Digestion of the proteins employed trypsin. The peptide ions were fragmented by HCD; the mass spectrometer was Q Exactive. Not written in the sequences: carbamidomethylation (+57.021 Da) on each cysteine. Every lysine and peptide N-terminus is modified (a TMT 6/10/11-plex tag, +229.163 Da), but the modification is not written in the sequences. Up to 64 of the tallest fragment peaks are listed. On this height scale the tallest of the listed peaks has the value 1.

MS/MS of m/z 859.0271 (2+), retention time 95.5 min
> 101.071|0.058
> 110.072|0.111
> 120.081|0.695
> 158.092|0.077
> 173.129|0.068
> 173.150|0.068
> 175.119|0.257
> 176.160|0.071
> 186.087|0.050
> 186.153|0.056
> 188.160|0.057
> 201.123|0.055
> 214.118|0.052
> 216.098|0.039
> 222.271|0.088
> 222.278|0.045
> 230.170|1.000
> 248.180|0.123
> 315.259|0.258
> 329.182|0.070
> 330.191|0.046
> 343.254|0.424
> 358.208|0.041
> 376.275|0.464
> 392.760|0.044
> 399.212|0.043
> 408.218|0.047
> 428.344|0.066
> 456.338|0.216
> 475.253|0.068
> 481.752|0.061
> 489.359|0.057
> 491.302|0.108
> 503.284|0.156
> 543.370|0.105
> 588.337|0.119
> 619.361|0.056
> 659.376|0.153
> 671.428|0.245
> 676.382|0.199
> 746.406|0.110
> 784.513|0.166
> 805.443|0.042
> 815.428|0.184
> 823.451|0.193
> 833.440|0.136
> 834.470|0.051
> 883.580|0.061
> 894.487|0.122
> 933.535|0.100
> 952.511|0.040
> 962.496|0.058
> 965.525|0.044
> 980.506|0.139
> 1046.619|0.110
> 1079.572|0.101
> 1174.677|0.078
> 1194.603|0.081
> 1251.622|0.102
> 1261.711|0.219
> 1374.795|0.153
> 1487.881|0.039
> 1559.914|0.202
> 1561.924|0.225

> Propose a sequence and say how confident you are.
- LISQIVSSITASLR (99%)

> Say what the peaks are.
intact tag = 230.17; b(1) = 343.25; a(1) = 315.26; y(1) = 175.12; b(4) = 671.43; y(12) = 1261.71; b(2) = 456.34; b(5) = 784.51; y(13) = 1374.80; y(10) = 1046.62; b(3) = 543.37; y(9) = 933.54; y(11) = 1174.68; y(1)-NH3 = 158.09; ISQ internal = 329.18; a(2) = 428.34; b(6) = 883.58; immonium Q = 101.07; y(8) = 834.47; y(3)-NH3 = 358.21

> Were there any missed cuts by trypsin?
No.

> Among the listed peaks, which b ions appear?
b1, b2, b3, b4, b5 and b6.

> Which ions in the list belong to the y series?
y1, y8, y9, y10, y11, y12 and y13.

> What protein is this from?
Tubulin alpha-1B chain (Tuba1b, P05213), residues 230 to 243; the same sequence is also encoded elsewhere (other genes: 4).